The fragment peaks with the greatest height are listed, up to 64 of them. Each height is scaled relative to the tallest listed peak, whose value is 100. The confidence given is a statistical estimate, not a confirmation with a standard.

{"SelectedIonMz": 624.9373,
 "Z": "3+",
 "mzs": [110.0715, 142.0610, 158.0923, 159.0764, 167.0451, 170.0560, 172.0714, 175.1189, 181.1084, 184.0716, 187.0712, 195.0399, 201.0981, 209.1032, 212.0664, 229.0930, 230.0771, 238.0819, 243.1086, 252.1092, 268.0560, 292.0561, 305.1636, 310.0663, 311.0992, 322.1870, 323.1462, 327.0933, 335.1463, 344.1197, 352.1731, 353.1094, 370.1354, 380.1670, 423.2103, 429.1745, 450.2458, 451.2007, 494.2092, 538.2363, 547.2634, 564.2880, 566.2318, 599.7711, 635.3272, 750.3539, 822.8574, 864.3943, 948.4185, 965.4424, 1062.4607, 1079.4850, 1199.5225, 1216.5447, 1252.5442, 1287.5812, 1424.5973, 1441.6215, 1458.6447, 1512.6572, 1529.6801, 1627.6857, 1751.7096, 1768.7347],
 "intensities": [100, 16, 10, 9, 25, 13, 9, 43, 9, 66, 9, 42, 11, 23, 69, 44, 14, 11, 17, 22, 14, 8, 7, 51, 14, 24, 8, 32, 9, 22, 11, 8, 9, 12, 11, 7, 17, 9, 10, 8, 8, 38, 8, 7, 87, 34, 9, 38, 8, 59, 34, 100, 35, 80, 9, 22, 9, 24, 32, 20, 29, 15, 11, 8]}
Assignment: NNDAGNAHNTNDANQFR (near certain)
Mods: none
Elemental formula: C73H109N29O30
Intensity explained: 76%
Protein: Uncharacterized protein LOC118263821 (LOC118263821, A0A9R0CWT0)
Protein positions: 175-191
Residues the ladder does not order: G5-N6
What each peak is: {"y9": 1079.4850, "imm H": 110.0715, "y5": 635.3272, "y10": 1216.5447, "b2-NH3": 212.0664, "y8": 965.4424, "b2": 229.0930, "y1": 175.1189, "y7": 864.3943, "y4": 564.2880, "y10-NH3": 1199.5225, "y9-NH3": 1062.4607, "y6": 750.3539, "b3-NH3": 327.0933, "y13": 1458.6447, "y14": 1529.6801, "y13-NH3": 1441.6215, "y2": 322.1870, "internal-AH": 209.1032, "internal-HN": 252.1092, "b3": 344.1197, "y11": 1287.5812, "y14-NH3": 1512.6572, "y3": 450.2458, "internal-NQ": 243.1086, "y15-NH3": 1627.6857, "internal-ND": 230.0771, "internal-GNAH": 380.1670, "a2": 201.0981, "y1-NH3": 158.0923, "internal-GN": 172.0714, "internal-DA": 187.0712, "internal-AH-CO": 181.1084, "y15^2": 822.8574, "internal-DA-CO": 159.0764, "y4-NH3": 547.2634, "internal-NAH": 323.1462, "y8-NH3": 948.4185, "y2-NH3": 305.1636, "y10-H2O^2": 599.7711, "internal-DANQ": 429.1745}

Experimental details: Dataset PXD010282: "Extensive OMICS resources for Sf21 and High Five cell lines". The study's record names Spodoptera frugiperda and Trichoplusia ni. Experimental condition: strain: Sf21; material: cells; extract: tryptic peptides, high pH reversed-phase prefractionated; method: MaxQuant Andromeda peak list, HCD FTMS. The sample was digested using trypsin. Peaks come from MaxQuant's processed lists, in which most multiply charged fragments are given as 1+.